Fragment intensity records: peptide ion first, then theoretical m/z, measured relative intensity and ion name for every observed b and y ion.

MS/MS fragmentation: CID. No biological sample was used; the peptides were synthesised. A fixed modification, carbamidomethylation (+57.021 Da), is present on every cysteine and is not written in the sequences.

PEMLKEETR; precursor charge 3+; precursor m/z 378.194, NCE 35
175.119 159 y1+
203.108 11 y3++
227.103 521 b2+
267.630 32 y4++
276.167 340 y2+
300.165 85 b5++
331.677 159 y5++
358.143 255 b3+
364.686 181 b6++
388.219 85 y6++
405.209 255 y3+
429.207 96 b7++
453.739 999 y7++
471.227 234 b4+
518.261 723 y8++
534.252 361 y4+
599.322 64 b5+
662.347 85 y5+
775.431 21 y6+

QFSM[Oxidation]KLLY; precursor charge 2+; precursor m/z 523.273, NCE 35
182.081 999 y1+
276.134 59 b2+
295.165 529 y2+
342.193 411 y5++
376.194 118 b6++
385.709 118 y6++
408.249 118 y3+
432.736 999 b7++
459.244 59 y7++
536.344 118 y4+
751.381 235 b6+
770.412 235 y6+
864.465 764 b7+

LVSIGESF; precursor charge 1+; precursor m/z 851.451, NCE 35
253.118 30 y2+
300.192 60 b3+
413.276 30 b4+
439.182 80 y4+
470.297 80 b5+
552.266 460 y5+
599.340 340 b6+
639.298 999 y6+
686.372 430 b7+
738.367 20 y7+

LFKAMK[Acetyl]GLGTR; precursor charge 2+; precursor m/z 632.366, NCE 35
261.160 50 b2+
276.167 50 y2+
333.188 110 y3+
389.255 70 b3+
446.272 60 y4+
460.292 200 b4+
494.786 20 b9++
502.289 999 y9++
503.294 400 y5+
545.310 30 b10++
575.824 250 y10++
591.332 90 b5+
673.399 220 y6+
761.438 200 b6+
804.440 460 y7+
818.459 40 b7+
875.477 849 y8+
931.543 120 b8+
988.565 50 b9+
1003.572 210 y9+
1089.613 60 b10+
1150.640 10 y10+

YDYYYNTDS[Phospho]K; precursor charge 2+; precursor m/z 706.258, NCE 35
279.098 440 b2+
314.111 110 y2+
322.618 50 y5++
404.150 40 y6++
429.138 559 y3+
442.161 440 b3+
485.681 30 y7++
530.186 160 y4+
567.213 250 y8++
605.224 250 b4+
624.726 150 y9++
644.229 519 y5+
768.288 150 b5+
807.292 999 y6+
882.330 110 b6+
970.355 679 y7+
983.378 20 b7+
1098.405 120 b8+
1133.419 679 y8+
1248.446 10 y9+
1265.403 20 b9+

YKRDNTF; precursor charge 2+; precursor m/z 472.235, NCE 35
166.086 140 y1+
267.134 160 y2+
282.150 50 b4++
292.166 60 b2+
326.656 20 y5++
339.172 30 b5++
381.177 999 y3+
389.696 939 b6++
390.704 380 y6++
448.267 60 b3+
563.294 350 b4+
652.305 490 y5+
677.337 220 b5+
778.384 80 b6+
780.400 110 y6+

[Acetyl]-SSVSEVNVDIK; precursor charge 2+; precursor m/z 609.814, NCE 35
260.197 150 y2+
294.671 10 y5++
316.150 300 b3+
344.205 10 y6++
375.224 509 y3+
403.182 180 b4+
408.727 10 y7++
474.292 180 y4+
501.777 80 y9++
532.225 160 b5+
545.293 160 y10++
588.335 679 y5+
631.293 350 b6+
687.404 619 y6+
745.336 80 b7+
816.446 310 y7+
844.405 659 b8+
903.478 999 y8+
959.432 90 b9+
1002.547 20 y9+
1072.516 330 b10+
1089.579 20 y10+

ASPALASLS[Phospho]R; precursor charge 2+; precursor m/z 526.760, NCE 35
175.119 30 y1+
327.166 40 b4+
342.117 30 y2+
399.199 290 y7++
440.250 130 b5+
447.726 999 y8++
455.201 30 y3+
491.242 20 y9++
511.287 170 b6+
542.233 130 y4+
598.320 20 b7+
613.271 160 y5+
711.404 30 b8+
726.355 50 y6+
797.392 20 y7+
878.402 20 b9+
894.444 40 y8+

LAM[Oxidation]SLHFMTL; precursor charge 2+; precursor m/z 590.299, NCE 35
185.128 21 b2+
233.150 309 y2+
332.164 41 b3+
364.190 21 y3+
408.707 31 b7++
419.196 10 b4+
424.720 21 y7++
474.228 51 b8++
498.238 103 y8++
511.258 309 y4+
524.751 999 b9++
532.280 41 b5+
533.757 124 y9++
648.317 93 y5+
669.339 124 b6+
761.401 31 y6+
816.407 62 b7+
848.433 103 y7+
947.448 587 b8+
995.469 124 y8+
1048.495 165 b9+
1066.506 31 y9+

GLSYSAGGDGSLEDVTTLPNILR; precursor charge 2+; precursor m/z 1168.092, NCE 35
401.287 20 y3+
508.240 20 b5+
579.277 10 b6+
612.383 999 y5+
692.396 20 y12++
725.467 190 y6+
764.422 10 y14++
808.347 50 b9+
821.936 10 y15++
826.515 120 y7+
865.369 20 b10+
878.957 20 y17++
927.562 310 y8+
952.401 30 b11+
957.992 40 y19++
1026.631 110 y9+
1039.524 120 y20++
1065.485 30 b12+
1141.658 180 y10+
1194.527 30 b13+
1270.700 110 y11+
1309.554 70 b14+
1383.784 90 y12+
1408.623 120 b15+
1470.816 60 y13+
1509.670 20 b16+
1527.838 90 y14+
1610.718 50 b17+
1699.886 60 y16+
1723.802 430 b18+
1756.908 110 y17+
1820.855 20 b19+
1914.977 50 y19+

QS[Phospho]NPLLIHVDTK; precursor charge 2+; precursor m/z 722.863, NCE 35
248.160 500 y2+
296.064 10 b2+
363.187 80 y3+
410.107 20 b3+
462.256 110 y4+
469.787 10 y8++
492.239 20 b8++
507.160 40 b4+
518.313 140 y9++
541.773 30 b9++
575.335 340 y10++
599.315 999 y5+
620.244 130 b5+
649.811 70 b11++
658.834 120 y11++
712.399 270 y6+
825.483 210 y7+
846.412 30 b7+
938.567 20 y8+
983.471 20 b8+
1035.620 150 y9+
1082.539 150 b9+
1149.663 40 y10+
1197.566 60 b10+

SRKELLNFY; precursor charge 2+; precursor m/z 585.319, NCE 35
182.081 73 y1+
244.140 59 b2+
329.150 588 y2+
364.227 103 b6++
372.235 132 b3+
421.248 220 b7++
443.193 118 y3+
463.753 250 y7++
494.782 999 b8++
501.278 176 b4+
556.277 88 y4+
614.362 294 b5+
669.361 59 y5+
727.446 852 b6+
798.403 29 y6+
841.489 793 b7+
926.498 29 y7+
988.557 103 b8+

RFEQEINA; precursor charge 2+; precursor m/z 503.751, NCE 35
204.098 330 y2+
281.143 10 b4++
317.182 60 y3+
345.664 20 b5++
402.206 500 b6++
433.219 40 b3+
446.225 60 y4+
459.227 999 b7++
561.278 70 b4+
574.283 20 y5+
690.321 250 b5+
803.405 939 b6+
917.448 30 b7+